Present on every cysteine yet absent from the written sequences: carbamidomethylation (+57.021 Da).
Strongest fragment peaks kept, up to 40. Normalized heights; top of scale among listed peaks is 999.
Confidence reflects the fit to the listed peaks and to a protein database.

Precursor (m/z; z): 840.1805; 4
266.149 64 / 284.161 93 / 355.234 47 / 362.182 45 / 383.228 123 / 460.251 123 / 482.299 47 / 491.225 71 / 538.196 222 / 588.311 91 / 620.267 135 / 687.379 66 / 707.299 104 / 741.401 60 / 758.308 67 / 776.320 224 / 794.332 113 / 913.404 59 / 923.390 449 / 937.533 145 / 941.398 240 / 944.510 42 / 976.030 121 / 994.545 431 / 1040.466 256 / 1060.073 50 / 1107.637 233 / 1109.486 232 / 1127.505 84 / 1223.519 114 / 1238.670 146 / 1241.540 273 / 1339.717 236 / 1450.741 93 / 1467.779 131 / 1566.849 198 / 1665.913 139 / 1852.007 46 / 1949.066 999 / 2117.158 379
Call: [-17.0265]-QLHEESSFVSNPAPSVVVQTMLGPVFKQYR
Estimated confidence: 0.99
Elemental formula: C152H233N39O45S
Mass error: +1.9 ppm
Explained intensity: 86%
Bonds covered: 20 of 29
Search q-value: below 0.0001
Protein: Translation elongation factor IF5A C-terminal domain-containing protein (SMACR_01601, A0A8S8ZZ67)
Protein positions: 78-107
Measured neutral mass: 3356.693 Da
Order not shown by the fragments: Q1-H3, P12-A13, S15-V16, P24-V25, F26-R30
Identified fragments:
- 1949.07: y17
- 923.39: b8-H2O
- 994.55: y8
- 2117.16: y19
- 1241.54: b11
- 1040.47: b9
- 941.40: b8
- 1339.72: y11
- 1107.64: y9
- 1109.49: b10-H2O
- 776.32: b7-H2O
- 1566.85: y13
- 1238.67: y10
- 937.53: y7
- 1665.91: y14
- 620.27: b5
- 1467.78: y12
- 383.23: int. PSVV
- 794.33: b7
- 707.30: b6
- 284.16: int. PSV
- 1450.74: y12-NH3
- 1127.51: b10
- 491.23: b4
- 266.15: int. PAP
- 741.40: y5
- 913.40: a8
- 482.30: int. PSVVV
- 1852.01: y16
- 362.18: b3

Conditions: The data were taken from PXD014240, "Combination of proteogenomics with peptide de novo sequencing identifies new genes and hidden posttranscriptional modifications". The sample comes from Sordaria macrospora. Sample details: strain: R19027 (wild type); genotype: wild type; genome: PRJNA391581; material: mycelium; time: 7 days; medium: BMM liquid medium; method: trypsin digestion, pH 8. The protein sample was treated with trypsin for digestion.